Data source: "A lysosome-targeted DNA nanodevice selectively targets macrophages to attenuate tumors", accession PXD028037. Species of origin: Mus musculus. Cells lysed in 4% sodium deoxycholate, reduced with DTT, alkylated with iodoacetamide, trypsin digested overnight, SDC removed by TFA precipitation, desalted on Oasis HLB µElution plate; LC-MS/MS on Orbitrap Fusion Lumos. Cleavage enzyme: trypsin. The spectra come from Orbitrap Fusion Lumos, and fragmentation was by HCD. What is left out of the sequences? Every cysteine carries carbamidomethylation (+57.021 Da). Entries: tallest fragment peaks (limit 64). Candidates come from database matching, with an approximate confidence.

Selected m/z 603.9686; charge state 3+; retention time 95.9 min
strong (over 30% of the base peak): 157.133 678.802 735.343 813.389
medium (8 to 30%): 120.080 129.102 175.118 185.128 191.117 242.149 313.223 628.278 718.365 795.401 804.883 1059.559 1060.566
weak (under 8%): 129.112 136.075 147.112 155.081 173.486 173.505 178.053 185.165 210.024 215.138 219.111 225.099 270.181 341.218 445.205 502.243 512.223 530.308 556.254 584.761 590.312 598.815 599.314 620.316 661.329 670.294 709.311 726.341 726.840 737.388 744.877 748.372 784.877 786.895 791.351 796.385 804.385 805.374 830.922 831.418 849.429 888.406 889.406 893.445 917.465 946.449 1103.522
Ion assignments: 157.133 -> a2 | 175.118 -> y1 | 185.128 -> b2 | 215.138 -> int LT | 242.149 -> b3 | 270.181 -> int IGV | 313.223 -> a4 | 341.218 -> b4 | 530.308 -> y5 | 556.254 -> y11 2+ | 584.761 -> y12 2+ | 628.278 -> y13 2+ | 670.294 -> y14-NH3 2+ | 678.802 -> y14 2+ | 718.365 -> y7 | 726.341 -> y15-H2O 2+ | 726.840 -> y15-NH3 2+ | 735.343 -> y15 2+ | 784.877 -> y16 2+ | 804.385 -> y17-H2O 2+ | 804.883 -> y17-NH3 2+ | 813.389 -> y17 2+ | 893.445 -> b10 | 917.465 -> y9 | 946.449 -> b11-H2O
Ranked matches:
1. AIGVLTSGGDAQGMNAAVR with a sodium ion in place of a proton (+21.982 Da); the site is not settled | 0.90
Measured neutral mass: 1808.884 Da